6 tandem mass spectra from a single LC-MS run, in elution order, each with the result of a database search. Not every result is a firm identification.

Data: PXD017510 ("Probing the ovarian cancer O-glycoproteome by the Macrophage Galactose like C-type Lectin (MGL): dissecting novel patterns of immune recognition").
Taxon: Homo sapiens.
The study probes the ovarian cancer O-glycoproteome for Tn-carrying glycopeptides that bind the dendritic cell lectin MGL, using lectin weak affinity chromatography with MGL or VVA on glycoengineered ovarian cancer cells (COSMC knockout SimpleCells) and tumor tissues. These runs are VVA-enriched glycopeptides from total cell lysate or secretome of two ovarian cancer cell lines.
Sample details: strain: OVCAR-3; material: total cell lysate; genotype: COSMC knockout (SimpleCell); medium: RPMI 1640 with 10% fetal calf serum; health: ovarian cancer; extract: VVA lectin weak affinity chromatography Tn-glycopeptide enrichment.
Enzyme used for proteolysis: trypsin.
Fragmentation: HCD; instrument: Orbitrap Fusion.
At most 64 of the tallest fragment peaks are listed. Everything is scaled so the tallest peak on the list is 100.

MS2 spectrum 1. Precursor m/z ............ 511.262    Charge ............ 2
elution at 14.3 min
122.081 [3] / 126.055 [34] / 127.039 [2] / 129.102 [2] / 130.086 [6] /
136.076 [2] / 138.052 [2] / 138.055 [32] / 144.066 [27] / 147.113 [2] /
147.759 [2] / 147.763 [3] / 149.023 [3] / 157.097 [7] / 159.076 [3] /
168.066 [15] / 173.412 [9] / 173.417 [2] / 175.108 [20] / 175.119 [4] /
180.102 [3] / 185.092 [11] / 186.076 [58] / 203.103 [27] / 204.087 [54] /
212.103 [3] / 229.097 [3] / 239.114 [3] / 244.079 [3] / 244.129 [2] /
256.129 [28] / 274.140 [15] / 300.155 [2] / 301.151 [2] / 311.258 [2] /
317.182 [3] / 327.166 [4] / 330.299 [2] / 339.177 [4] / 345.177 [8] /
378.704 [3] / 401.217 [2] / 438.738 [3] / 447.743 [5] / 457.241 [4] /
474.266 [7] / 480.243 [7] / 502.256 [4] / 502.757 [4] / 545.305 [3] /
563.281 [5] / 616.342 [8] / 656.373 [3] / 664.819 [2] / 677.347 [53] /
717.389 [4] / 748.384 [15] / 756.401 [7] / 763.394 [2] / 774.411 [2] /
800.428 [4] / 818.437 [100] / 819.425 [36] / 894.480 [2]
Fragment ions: y1 175.119; y4 677.347; y4^2 339.177; y5 748.384; y6 819.425; b2 203.103; b3 274.140; b4 345.177; b2-H2O 185.092; b3-H2O 256.129; b4-H2O 327.166; a2 175.108; a4 317.182; precursor-H2O^2 502.256; int(TAA) 244.129; precursor-H2O^2 isotope 502.757
Possible peptides:
#1 TTAAPT[+203.0794]TR (prob. 0.45)
#2 TTAAPTT[+203.0794]R (prob. 0.45)
The fragments leave the site open.
Species: Homo sapiens | Measured neutral mass: 1020.509 Da

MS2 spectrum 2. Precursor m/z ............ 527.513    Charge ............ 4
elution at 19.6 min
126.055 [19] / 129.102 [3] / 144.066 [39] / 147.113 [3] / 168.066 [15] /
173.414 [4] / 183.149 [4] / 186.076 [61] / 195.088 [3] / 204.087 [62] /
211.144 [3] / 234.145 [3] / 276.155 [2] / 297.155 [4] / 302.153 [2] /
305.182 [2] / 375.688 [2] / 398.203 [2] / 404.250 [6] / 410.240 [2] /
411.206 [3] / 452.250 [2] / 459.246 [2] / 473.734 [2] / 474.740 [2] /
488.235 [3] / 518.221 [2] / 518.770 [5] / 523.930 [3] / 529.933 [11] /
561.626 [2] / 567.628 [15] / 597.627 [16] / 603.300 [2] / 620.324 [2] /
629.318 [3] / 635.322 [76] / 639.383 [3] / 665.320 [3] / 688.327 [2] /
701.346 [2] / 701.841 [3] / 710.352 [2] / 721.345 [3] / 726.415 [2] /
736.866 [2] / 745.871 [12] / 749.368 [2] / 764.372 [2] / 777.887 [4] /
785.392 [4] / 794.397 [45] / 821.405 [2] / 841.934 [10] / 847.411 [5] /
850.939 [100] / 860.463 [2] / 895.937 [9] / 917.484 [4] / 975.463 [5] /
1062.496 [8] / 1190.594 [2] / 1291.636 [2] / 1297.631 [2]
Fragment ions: nothing assigned
Possible peptides: unidentified
Measured neutral mass: 2106.023 Da

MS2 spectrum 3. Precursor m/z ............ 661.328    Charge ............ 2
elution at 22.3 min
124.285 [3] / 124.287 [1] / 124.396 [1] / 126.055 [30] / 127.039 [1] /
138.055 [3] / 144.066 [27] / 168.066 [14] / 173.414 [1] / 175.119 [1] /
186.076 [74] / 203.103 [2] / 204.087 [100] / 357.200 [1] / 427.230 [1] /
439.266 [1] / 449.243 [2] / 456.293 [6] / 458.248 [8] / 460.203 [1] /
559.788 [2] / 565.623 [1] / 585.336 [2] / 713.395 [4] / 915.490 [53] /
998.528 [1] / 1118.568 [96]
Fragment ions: y1 175.119; y4 456.293; y5 585.336; y6 713.395; y6^2 357.200; y4-NH3 439.266
Possible peptides:
#1 T[+203.0794]T[+203.0794]QEPLAR (prob. 0.40)
Measured neutral mass: 1320.641 Da

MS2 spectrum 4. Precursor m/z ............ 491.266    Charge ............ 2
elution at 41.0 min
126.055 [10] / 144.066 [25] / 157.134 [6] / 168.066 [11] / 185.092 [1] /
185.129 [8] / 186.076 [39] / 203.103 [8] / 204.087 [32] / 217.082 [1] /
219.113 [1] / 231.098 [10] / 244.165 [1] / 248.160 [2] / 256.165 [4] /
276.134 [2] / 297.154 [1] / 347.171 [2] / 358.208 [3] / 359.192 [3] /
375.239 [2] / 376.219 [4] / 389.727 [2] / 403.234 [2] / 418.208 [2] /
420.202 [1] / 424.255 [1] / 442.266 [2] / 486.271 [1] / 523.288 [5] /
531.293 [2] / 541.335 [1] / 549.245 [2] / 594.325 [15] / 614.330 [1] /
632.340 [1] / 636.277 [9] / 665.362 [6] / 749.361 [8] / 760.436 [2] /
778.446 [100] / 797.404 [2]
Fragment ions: nothing assigned
Possible peptides: no reliable match
Measured neutral mass: 980.517 Da

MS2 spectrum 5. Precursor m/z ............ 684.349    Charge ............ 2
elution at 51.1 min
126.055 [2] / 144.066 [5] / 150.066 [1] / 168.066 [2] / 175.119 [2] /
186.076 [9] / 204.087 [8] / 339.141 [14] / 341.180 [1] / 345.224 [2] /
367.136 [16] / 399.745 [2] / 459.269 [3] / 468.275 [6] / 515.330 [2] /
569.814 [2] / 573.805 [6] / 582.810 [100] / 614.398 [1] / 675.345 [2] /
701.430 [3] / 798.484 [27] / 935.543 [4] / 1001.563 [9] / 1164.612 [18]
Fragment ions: nothing assigned
Possible peptides: none found
Measured neutral mass: 1366.683 Da

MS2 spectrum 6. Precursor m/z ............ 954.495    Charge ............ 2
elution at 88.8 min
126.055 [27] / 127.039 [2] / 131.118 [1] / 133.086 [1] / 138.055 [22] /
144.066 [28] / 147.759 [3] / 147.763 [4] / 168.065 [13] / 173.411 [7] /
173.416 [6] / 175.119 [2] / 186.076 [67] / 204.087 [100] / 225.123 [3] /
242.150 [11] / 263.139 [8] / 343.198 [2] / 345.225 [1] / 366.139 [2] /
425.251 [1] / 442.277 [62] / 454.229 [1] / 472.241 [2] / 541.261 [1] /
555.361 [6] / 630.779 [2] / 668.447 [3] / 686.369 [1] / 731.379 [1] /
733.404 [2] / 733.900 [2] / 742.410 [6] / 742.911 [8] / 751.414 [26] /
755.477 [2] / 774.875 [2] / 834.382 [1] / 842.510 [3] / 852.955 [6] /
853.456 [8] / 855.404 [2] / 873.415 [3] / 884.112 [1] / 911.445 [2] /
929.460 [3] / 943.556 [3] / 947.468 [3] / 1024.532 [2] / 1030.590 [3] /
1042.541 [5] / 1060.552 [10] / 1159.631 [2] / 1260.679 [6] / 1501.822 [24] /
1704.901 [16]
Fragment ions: y1 175.119; y3 345.225; y4 442.277; y5 555.361; y6 668.447; y7 755.477; y8 842.510; b2 242.150; b3 343.198; b4 472.241; y4-NH3 425.251; b2-NH3 225.123; b4-H2O 454.229
Possible peptides:
#1 IQTES[+203.0794]T[+203.0794]SSLIPGLR (prob. 0.70)
#2 IQTEST[+203.0794]S[+203.0794]SLIPGLR (prob. 0.15)
The fragments leave the site open.
Species: Homo sapiens | Measured neutral mass: 1906.975 Da